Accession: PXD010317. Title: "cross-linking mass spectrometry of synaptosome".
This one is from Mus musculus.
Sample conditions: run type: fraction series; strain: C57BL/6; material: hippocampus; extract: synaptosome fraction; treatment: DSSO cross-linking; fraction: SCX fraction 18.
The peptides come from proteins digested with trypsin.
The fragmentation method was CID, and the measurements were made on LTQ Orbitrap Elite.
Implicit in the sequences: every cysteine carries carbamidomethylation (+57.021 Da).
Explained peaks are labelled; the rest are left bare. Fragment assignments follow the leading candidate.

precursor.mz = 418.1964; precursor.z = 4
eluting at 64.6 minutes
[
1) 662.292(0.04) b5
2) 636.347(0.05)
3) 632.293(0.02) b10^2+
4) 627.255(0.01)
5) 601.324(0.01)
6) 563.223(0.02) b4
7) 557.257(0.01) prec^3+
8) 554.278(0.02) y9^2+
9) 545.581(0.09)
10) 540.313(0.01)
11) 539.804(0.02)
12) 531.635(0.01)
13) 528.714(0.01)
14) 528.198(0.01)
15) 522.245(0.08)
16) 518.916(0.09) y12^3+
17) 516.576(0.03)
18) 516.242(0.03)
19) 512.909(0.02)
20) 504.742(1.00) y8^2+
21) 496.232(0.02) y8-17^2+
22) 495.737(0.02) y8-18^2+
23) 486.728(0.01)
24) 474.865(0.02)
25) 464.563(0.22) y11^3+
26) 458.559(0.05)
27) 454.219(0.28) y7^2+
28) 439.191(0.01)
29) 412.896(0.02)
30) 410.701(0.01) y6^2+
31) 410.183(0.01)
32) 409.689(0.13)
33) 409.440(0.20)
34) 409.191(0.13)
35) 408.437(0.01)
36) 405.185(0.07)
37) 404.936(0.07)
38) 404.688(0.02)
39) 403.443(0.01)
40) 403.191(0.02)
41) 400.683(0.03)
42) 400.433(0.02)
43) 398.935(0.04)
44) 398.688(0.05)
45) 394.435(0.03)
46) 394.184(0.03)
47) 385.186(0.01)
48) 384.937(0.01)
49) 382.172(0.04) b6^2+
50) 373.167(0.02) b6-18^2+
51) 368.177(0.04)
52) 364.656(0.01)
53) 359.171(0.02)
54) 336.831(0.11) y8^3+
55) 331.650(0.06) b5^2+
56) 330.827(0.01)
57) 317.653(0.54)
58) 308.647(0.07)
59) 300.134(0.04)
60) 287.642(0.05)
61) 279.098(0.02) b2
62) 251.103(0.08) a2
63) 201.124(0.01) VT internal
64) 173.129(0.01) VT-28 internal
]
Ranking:
- DYHFVTSREQMEK | 0.99
Modified residues: none | Explained intensity: 49% | Bonds covered: 7 of 12 | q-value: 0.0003 | Protein match: Disks large homolog 1 (Dlg1, Q811D0) | Protein's organism: Mus musculus | Stretches of unproven order: H3-F4, R8-Q10, M11-K13